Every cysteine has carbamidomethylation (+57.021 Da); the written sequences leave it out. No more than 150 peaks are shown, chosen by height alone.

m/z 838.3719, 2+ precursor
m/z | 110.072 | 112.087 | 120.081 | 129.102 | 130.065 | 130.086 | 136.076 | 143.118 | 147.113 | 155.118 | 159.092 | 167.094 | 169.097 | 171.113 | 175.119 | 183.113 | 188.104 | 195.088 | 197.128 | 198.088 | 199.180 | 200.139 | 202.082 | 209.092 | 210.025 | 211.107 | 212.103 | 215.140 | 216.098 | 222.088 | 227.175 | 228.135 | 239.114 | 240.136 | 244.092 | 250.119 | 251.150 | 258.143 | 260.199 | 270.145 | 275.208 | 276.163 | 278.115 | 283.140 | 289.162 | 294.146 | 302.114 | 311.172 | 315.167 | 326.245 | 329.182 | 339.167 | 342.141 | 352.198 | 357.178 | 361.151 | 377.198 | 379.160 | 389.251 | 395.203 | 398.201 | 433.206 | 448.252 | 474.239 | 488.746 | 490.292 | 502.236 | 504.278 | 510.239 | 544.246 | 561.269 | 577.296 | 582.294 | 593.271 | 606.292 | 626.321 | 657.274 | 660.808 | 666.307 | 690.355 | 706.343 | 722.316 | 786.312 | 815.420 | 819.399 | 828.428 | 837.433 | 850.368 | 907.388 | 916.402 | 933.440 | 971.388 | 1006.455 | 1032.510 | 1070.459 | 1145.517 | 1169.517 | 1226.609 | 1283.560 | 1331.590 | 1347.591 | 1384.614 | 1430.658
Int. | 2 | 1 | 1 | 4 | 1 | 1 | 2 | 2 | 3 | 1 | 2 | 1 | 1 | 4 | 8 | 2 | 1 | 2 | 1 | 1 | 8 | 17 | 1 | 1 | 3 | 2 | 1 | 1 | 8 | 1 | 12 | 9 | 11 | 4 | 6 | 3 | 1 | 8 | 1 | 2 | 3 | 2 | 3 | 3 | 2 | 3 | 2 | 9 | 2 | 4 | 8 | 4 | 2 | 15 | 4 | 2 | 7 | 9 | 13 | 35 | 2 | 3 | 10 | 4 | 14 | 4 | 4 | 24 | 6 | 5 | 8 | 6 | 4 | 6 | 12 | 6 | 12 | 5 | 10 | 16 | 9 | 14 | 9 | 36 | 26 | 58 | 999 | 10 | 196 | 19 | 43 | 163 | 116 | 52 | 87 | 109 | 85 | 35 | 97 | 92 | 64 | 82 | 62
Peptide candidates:
1. NLTNYVGQEM[Oxidation]DGYR [near certain]
Mods: oxidation on M10
Elemental formula: C70H106N20O26S
Error: -0.9 ppm
Intensity explained: 34%
Cleavages seen: 9 of 13
Precursor neutral mass: 1674.729 Da
Peaks accounted for: y(8)-CH4SO = 907.388; y(8) = 971.388; y(9)-CH4SO = 1006.455; y(11)-CH4SO = 1283.560; y(9) = 1070.459; y(10)-CH4SO = 1169.517; y(12)-CH4SO = 1384.614; y(3) = 395.203; a(2) = 200.139; y(6)-CH4SO = 722.316; y(5) = 657.274; b(5) = 606.292; y(7)-CH4SO = 850.368; b(2) = 228.135; internal TNY = 379.160; b(3)-H2O = 311.172; y(6) = 786.312; b(3) = 329.182; y(1) = 175.119; y(5)-CH4SO = 593.271; y(4) = 510.239; internal TNY-H2O = 361.151; b(2)-NH3 = 211.107; imm(Y) = 136.076; imm(R-NH3) = 112.087

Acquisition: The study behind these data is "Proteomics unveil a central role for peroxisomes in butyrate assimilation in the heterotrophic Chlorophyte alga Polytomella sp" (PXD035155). This one is from Polytomella sp. SAG 198.80. Conditions of this sample: strain: SAG 198.80; material: cells; medium: HAP medium with acetate (1 gC/L); time: exponential growth phase. Proteolysis: trypsin. Recorded on Q Exactive HF.